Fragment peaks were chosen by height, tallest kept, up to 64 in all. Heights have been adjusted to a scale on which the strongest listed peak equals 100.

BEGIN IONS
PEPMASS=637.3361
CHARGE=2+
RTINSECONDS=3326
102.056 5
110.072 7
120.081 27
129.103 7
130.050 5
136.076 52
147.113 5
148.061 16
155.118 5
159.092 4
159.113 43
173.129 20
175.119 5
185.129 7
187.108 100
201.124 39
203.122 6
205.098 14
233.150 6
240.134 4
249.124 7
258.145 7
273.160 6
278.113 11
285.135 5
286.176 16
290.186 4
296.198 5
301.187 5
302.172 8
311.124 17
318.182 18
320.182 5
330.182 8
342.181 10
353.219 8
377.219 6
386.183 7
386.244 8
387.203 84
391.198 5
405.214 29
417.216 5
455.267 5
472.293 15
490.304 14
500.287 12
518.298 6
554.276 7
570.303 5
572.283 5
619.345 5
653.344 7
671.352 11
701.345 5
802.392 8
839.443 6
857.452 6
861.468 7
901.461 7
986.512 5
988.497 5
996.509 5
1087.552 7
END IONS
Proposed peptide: SVVMSVVHFTPA
ID confidence: very high
Formula: C58H92N14O16S
Calculated monoisotopic mass: 1272.6536 Da
Explained intensity: 33%
Cleavages seen: 8 of 11
Protein: ZP domain-containing protein-like isoform X1 (LOC116301747, A0A6P8IIX6)
Location: 429-440
Neutral mass: 1272.658 Da
Cleavage: one end was not made by the enzyme
Explained peaks: 572.28 (y5+), 671.35 (y6+), 857.45 (y8+), 988.50 (y9+), 187.11 (b2+), 286.18 (b3+), 417.22 (b4+), 839.44 (b8+), 986.51 (b9+), 1087.55 (b10+), 554.28 (y5-H2O+), 653.34 (y6-H2O+), 159.11 (a2+), 330.18 (internal VVM), 386.18 (internal HFT), 110.07 (imm H), 120.08 (imm F)

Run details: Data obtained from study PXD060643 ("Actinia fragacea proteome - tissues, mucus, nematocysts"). In terms of species, the sample is from Actinia fragacea. The proteins had been digested by trypsin. Fragmentation was carried out by HCD, with Q Exactive HF as the instrument.